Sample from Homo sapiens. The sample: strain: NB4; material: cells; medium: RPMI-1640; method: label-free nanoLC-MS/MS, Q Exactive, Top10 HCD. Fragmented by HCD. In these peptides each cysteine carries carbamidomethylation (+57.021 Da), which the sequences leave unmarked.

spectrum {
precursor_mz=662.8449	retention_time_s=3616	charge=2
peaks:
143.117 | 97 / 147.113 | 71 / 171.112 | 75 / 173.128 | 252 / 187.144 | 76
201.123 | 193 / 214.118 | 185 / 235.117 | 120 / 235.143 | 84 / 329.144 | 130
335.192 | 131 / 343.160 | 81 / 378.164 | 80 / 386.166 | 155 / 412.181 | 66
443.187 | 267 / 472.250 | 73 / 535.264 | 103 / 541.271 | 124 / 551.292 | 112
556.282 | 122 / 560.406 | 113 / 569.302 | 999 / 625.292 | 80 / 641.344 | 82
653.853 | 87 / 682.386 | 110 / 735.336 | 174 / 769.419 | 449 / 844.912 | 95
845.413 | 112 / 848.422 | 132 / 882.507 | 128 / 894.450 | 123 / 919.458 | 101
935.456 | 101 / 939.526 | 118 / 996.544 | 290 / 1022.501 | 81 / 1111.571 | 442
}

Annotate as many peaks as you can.
- y1 +K, 147.113
- y3 +ST, 335.192
- y4 +H, 472.250
- y5 +P, 569.302
- y6 +I, 682.386
- y7 +S, 769.419
- y8 +L, 882.507
- y9 +G, 939.526
- y10 +G, 996.544
- y11 +D, 1111.571
- b2 +(carb)-AV, 214.118
- b3 +D, 329.144
- b4 +G, 386.166
- b5 +G, 443.187
- y5-H2O, 551.292
- b7-H2O, 625.292
- internal GL-CO, 143.117
- internal GL, 171.112
- internal LS-CO, 173.128
- internal LS, 201.123
- internal PH, 235.117
- internal DGGL, 343.160

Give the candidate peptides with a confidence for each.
{"(carb)-AVDGGLSIPHSTK": "99%"}

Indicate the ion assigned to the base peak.
The peak at m/z 569.302 is the ion y5, which here means the last 5 residues (PHSTK), charge 1+.

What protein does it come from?
Large ribosomal subunit protein uL18 (RPL5, P46777), residues 166 to 178.

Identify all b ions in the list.
b2, b3, b4 and b5.